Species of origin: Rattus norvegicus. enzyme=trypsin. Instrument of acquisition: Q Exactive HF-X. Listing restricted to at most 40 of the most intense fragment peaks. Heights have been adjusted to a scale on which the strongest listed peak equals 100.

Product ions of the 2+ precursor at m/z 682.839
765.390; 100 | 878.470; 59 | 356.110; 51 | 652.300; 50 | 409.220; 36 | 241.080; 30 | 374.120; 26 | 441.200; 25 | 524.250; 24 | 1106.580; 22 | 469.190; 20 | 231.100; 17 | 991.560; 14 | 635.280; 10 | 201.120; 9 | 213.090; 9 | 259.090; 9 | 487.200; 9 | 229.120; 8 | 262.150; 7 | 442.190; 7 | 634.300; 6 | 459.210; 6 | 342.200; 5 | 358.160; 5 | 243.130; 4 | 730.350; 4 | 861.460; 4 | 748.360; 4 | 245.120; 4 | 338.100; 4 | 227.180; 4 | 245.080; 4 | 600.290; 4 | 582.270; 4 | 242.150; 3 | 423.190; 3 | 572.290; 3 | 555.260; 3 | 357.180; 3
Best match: EEDLLLQDFSR
Confidence: 99%
Molecular formula: C59H93N15O22
Cleavages seen: 8 of 10
From protein: Translocon-associated protein subunit gamma (Ssr3, Q08013)
Location: 12-22
Taxon: Rattus norvegicus
Fragment annotation:
mz,ion
229.120,int DL
231.100,a2+
241.080,b2-H2O+
242.150,int LQ
245.120,y2-NH3+
259.090,b2+
262.150,y2+
342.200,int DLL
356.110,b3-H2O+
358.160,int EDL
374.120,b3+
409.220,y3+
459.210,a4+
469.190,b4-H2O+
487.200,b4+
524.250,y4+
572.290,a5+
582.270,b5-H2O+
600.290,b5+
634.300,y5-H2O+
635.280,y5-NH3+
652.300,y5+
748.360,y6-NH3+
765.390,y6+
861.460,y7-NH3+
878.470,y7+
991.560,y8+
1106.580,y9+